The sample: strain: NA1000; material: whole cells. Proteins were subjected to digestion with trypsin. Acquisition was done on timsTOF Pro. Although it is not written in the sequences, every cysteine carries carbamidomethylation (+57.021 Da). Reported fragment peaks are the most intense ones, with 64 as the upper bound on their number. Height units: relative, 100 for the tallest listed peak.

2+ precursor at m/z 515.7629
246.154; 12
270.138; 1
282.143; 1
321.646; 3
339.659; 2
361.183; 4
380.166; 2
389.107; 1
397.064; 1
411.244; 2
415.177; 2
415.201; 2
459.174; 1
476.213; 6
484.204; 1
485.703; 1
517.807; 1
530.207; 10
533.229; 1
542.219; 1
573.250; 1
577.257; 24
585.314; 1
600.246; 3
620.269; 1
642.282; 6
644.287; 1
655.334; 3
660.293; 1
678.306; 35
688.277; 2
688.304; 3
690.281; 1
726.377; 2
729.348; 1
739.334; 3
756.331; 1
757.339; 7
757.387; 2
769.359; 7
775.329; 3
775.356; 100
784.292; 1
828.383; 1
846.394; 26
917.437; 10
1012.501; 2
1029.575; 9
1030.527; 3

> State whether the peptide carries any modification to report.
No, none to report.

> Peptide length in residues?
Length: 10 residues.

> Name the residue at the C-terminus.
Arginine (R).

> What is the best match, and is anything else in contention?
{"LAAPTTDDAR": "high"}

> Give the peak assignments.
[(246.154, "y2+"), (339.659, "y6++"), (361.183, "y3+"), (476.213, "y4+"), (530.207, "internal-PTTDD"), (577.257, "y5+"), (660.293, "y6-H2O+"), (678.306, "y6+"), (757.339, "y7-H2O+"), (775.356, "y7+"), (828.383, "y8-H2O+"), (846.394, "y8+"), (917.437, "y9+")]

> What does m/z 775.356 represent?
mz=775.356; ion=y7+; description=the last 7 residues (PTTDDAR), charge 1+

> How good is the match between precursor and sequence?
Calculated m/z 515.7618 implies an error of +2.1 ppm.

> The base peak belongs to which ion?
mz=775.356; ion=y7+; description=the last 7 residues (PTTDDAR), charge 1+